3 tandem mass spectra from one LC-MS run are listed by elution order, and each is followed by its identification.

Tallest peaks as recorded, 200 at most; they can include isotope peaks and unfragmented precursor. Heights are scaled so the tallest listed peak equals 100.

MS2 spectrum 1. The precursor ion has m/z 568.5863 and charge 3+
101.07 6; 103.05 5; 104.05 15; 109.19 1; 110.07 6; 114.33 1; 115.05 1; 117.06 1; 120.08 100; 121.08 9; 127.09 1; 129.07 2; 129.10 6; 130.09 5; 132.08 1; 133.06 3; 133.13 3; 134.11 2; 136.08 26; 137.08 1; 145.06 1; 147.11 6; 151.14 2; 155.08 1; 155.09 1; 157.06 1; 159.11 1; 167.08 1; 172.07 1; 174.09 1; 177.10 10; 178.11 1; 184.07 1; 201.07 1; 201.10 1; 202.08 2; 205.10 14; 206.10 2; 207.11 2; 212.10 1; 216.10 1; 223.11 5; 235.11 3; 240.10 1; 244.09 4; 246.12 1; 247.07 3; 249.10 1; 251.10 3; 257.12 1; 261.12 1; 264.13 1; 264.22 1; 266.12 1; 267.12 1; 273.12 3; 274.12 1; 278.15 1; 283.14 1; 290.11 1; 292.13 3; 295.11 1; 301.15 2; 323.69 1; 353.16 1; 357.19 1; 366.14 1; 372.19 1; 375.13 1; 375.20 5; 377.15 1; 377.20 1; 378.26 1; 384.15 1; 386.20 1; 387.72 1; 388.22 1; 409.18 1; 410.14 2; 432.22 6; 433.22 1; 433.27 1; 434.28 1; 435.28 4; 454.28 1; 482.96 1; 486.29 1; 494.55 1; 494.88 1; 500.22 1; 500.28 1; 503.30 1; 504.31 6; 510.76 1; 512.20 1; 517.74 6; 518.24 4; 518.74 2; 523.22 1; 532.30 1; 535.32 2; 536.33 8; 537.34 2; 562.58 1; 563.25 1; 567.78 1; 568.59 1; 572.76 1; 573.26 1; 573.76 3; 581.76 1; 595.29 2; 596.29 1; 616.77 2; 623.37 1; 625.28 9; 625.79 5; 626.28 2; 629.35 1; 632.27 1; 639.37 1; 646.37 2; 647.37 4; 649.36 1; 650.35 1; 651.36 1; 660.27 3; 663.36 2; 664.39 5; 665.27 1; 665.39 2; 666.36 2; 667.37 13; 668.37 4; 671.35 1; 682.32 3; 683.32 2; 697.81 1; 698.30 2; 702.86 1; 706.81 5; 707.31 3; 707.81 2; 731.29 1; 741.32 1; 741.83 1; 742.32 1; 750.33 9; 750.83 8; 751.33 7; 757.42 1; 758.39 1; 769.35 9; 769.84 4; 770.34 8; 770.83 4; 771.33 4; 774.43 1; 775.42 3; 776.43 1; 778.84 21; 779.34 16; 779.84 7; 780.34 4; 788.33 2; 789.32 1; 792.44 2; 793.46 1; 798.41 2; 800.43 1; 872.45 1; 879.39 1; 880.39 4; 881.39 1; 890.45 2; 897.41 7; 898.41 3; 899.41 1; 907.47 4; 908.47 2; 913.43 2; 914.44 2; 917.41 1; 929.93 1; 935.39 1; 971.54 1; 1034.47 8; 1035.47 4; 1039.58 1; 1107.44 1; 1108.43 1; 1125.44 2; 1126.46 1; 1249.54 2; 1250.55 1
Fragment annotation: 147.11 (y1 +K), 278.15 (y2 +M), 375.20 (y3 +P), 432.22 (y4 +G), 595.29 (y5 +Y), 682.32 (y6 +S), 769.35 (y7 +S), 897.41 (y8 +Q), 1034.47 (y9 +H), 517.74 (y9(2+)), 581.76 (y10(2+) +Q), 1249.54 (y11 +S), 625.28 (y11(2+)), 706.81 (y12(2+) +Y), 750.33 (y13(2+) +S), 778.84 (y14(2+) +G), 205.10 (b2 +FG), 292.13 (b3 +S), 935.39 (b8), 665.27 (b12(2+)), 129.10 (y1-18), 130.09 (y1-17), 357.19 (y3-18), 879.39 (y8-18), 880.39 (y8-17), 572.76 (y10-18(2+)), 697.81 (y12-18(2+)), 698.30 (y12-17(2+)), 741.32 (y13-18(2+)), 769.84 (y14-18(2+)), 177.10 (a2), 264.13 (a3), 562.58 (p-18(3+)), 117.06 (internal GS-28), 127.09 (internal GP-28), 145.06 (internal GS), 155.08 (internal GP), 216.10 (internal SQ), 223.11 (internal SY-28), 251.10 (internal SY), 266.12 (internal QH), 353.16 (internal SQH), 101.07 (immonium Q), 104.05 (immonium M), 110.07 (immonium H), 120.08 (immonium F), 136.08 (immonium Y), 121.08 (immonium F isotope), 137.08 (immonium Y isotope), 178.11 (a2 isotope), 206.10 (b2 isotope), 518.24 (y9(2+) isotope), 518.74 (y9(2+) 2nd isotope), 573.26 (y10-18(2+) isotope), 596.29 (y5 isotope), 625.79 (y11(2+) isotope), 683.32 (y6 isotope), 707.31 (y12(2+) isotope), 707.81 (y12(2+) 2nd isotope), 741.83 (y13-18(2+) isotope), 750.83 (y13(2+) isotope), 751.33 (y13(2+) 2nd isotope), 779.34 (y14(2+) isotope), 779.84 (y14(2+) 2nd isotope), 780.34 (y14(2+) 3rd isotope), 881.39 (y8-17 isotope), 898.41 (y8 isotope), 899.41 (y8 2nd isotope), 1035.47 (y9 isotope), 1250.55 (y11 isotope)
Interpretation: FGSYSQHQSSYGPMK
Confidence: confident, 99%
Taxon: Homo sapiens

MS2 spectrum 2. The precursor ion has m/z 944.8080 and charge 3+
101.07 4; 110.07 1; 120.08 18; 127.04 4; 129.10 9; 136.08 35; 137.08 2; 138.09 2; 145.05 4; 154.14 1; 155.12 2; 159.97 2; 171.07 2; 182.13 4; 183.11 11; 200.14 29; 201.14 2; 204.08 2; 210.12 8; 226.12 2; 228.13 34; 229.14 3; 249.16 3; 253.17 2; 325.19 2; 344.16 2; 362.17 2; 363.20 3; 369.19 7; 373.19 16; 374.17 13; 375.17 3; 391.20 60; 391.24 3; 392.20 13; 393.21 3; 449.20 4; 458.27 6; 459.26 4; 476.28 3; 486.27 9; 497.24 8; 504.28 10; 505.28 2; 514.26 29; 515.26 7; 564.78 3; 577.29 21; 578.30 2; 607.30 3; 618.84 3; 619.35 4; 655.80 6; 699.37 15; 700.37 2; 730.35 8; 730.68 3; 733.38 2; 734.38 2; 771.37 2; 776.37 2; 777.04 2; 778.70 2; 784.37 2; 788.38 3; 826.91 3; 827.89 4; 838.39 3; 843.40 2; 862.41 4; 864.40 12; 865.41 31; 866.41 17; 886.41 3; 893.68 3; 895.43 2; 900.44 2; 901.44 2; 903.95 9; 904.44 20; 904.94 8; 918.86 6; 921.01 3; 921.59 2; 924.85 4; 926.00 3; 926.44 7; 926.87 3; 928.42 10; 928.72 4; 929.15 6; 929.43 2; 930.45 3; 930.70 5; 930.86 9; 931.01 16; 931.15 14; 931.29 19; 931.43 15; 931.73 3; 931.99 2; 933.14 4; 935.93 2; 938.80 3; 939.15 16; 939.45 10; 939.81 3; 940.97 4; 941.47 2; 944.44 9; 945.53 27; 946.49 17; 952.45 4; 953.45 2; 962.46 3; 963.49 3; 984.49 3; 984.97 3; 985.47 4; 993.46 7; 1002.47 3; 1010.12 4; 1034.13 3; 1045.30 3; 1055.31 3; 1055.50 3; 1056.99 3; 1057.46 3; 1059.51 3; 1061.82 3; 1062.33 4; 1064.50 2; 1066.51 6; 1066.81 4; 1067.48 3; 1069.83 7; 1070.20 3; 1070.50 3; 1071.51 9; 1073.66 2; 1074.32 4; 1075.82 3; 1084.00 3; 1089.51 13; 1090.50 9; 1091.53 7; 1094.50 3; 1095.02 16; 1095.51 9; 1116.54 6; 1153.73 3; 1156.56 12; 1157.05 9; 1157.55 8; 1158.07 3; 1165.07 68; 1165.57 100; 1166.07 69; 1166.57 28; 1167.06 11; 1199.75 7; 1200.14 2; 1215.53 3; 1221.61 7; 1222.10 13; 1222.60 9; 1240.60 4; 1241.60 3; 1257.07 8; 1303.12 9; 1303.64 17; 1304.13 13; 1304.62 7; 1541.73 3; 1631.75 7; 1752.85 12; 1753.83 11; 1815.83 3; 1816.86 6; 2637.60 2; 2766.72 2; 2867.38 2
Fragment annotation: 514.26 (y6), 699.37 (y8 +GK), 901.44 (y10 +SN[+0.9840]), 1002.47 (y11 +T), 1089.51 (y12 +S), 1541.73 (y16), 771.37 (y16(2+)), 1752.85 (y18 +PN), 940.97 (y19(2+) +K), 984.49 (y20(2+) +S), 1116.54 (y22(2+) +TY), 1165.07 (y23(2+) +P), 1221.61 (y24(2+) +I), 1303.12 (y25(2+) +Y), 228.13 (b2 +QV), 391.20 (b3 +Y), 504.28 (b4 +I), 497.24 (y6-17), 1071.51 (y12-18), 1156.56 (y23-17(2+)), 210.12 (b2-18), 373.19 (b3-18), 374.17 (b3-17), 486.27 (b4-18), 101.07 (a1), 200.14 (a2), 363.20 (a3), 476.28 (a4), 938.80 (p-18(3+)), 226.12 (internal PGA), 325.19 (internal PGAV), 344.16 (internal PTY-18), 362.17 (internal PTY), 449.20 (internal PTYS), 577.29 (internal PTYSK), 136.08 (immonium Y), 137.08 (immonium Y isotope), 201.14 (a2 isotope), 229.14 (b2 isotope), 375.17 (b3-17 isotope), 392.20 (b3 isotope), 393.21 (b3 2nd isotope), 505.28 (b4 isotope), 515.26 (y6 isotope), 578.30 (internal PTYSK isotope), 941.47 (y19(2+) isotope), 1165.57 (y23(2+) isotope), 1166.07 (y23(2+) 2nd isotope), 1166.57 (y23(2+) 3rd isotope)
Interpretation: QVYIPTYSKPNPNQISTSN[+0.9840]GKPGAVNG
Confidence: probable, 90%
Taxon: Homo sapiens

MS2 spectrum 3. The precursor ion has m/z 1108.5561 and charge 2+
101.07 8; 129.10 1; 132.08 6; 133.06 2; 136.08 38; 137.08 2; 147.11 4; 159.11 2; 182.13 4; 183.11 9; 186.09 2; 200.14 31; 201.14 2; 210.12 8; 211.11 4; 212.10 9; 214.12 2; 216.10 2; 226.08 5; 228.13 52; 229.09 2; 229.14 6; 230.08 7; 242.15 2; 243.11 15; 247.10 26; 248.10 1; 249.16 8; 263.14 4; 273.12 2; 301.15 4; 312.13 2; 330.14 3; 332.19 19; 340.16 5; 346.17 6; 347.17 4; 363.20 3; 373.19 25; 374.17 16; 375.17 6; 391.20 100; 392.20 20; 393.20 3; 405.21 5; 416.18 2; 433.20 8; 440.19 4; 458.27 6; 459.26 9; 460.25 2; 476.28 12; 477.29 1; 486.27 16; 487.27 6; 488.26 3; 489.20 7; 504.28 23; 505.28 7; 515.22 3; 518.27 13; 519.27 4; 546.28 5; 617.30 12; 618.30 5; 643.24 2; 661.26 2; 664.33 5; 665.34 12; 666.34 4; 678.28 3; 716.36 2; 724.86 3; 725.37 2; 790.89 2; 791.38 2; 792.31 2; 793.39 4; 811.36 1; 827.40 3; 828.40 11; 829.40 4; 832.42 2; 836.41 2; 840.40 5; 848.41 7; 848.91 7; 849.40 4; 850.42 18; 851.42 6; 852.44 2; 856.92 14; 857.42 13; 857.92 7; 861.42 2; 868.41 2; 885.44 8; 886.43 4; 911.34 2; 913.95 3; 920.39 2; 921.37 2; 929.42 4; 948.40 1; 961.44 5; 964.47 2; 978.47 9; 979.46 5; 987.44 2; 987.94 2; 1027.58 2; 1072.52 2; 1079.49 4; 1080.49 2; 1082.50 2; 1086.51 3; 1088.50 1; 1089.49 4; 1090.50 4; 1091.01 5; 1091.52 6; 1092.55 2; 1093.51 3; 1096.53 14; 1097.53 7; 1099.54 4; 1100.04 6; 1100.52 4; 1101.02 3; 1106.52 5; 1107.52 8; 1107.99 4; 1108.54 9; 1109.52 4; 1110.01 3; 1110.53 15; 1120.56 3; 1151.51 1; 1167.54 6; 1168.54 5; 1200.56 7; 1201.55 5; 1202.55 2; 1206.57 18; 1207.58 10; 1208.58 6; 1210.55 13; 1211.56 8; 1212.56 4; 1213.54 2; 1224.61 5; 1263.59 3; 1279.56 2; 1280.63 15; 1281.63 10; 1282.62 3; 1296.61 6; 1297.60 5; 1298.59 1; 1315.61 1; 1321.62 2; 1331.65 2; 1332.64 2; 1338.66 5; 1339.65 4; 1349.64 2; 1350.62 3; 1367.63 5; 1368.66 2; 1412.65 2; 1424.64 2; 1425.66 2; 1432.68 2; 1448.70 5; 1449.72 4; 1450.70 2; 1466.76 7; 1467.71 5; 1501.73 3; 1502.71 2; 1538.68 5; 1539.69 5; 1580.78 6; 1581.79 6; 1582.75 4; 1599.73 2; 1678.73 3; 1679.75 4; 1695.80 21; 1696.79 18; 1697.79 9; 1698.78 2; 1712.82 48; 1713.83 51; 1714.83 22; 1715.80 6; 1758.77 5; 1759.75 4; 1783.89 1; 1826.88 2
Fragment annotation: 133.06 (y1 +N), 247.10 (y2 +N), 346.17 (y3 +V), 433.20 (y4 +S), 546.28 (y5 +I), 885.44 (y8 +PNQ), 1096.53 (y10 +PN), 1338.66 (y12 +NK), 1501.73 (y13 +Y), 1712.82 (y15 +PN), 856.92 (y15(2+)), 228.13 (b2 +QV), 391.20 (b3 +Y), 504.28 (b4 +I), 1783.89 (b15), 229.09 (y2-18), 230.08 (y2-17), 416.18 (y4-17), 868.41 (y8-17), 1695.80 (y15-17), 848.41 (y15-17(2+)), 210.12 (b2-18), 211.11 (b2-17), 373.19 (b3-18), 374.17 (b3-17), 486.27 (b4-18), 861.42 (b7-17), 827.40 (b14-17(2+)), 101.07 (a1), 200.14 (a2), 363.20 (a3), 476.28 (a4), 1099.54 (p-18(2+)), 1100.04 (p-17(2+)), 212.10 (internal PN), 214.12 (internal VN), 242.15 (internal QI), 243.11 (internal NQ), 263.14 (internal VY), 301.15 (internal SVN), 340.16 (internal PNQ), 375.17 (internal PNY), 489.20 (internal PNYN), 617.30 (internal PNYNK), 136.08 (immonium Y), 137.08 (immonium Y isotope), 201.14 (a2 isotope), 229.14 (b2 isotope), 248.10 (y2 isotope), 392.20 (b3 isotope), 393.20 (b3 2nd isotope), 477.29 (a4 isotope), 487.27 (b4-18 isotope), 505.28 (b4 isotope), 618.30 (internal PNYNK isotope), 848.91 (y15-17(2+) isotope), 857.42 (y15(2+) isotope), 857.92 (y15(2+) 2nd isotope), 1097.53 (y10 isotope), 1696.79 (y15-17 isotope), 1697.79 (y15-17 2nd isotope), 1713.83 (y15 isotope), 1714.83 (y15 2nd isotope)
Interpretation: QVYIPNYNKPNPNQISVNN
Confidence: confident, 99%
Taxon: Homo sapiens

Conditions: Sample species: Homo sapiens. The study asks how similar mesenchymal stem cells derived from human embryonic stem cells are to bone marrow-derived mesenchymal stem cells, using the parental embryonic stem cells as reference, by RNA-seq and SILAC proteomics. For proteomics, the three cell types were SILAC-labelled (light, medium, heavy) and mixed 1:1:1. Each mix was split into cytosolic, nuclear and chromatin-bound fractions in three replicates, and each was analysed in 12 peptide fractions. Experimental condition: material: cultured cells; method: SILAC triplex (light, medium, heavy), Q Exactive HCD DDA; mixed cell types: embryonic stem cells, embryonic stem cell-derived MSC, bone marrow-derived MSC; extract: nuclear protein fraction; fraction: 11. Note that fragmentation was by HCD.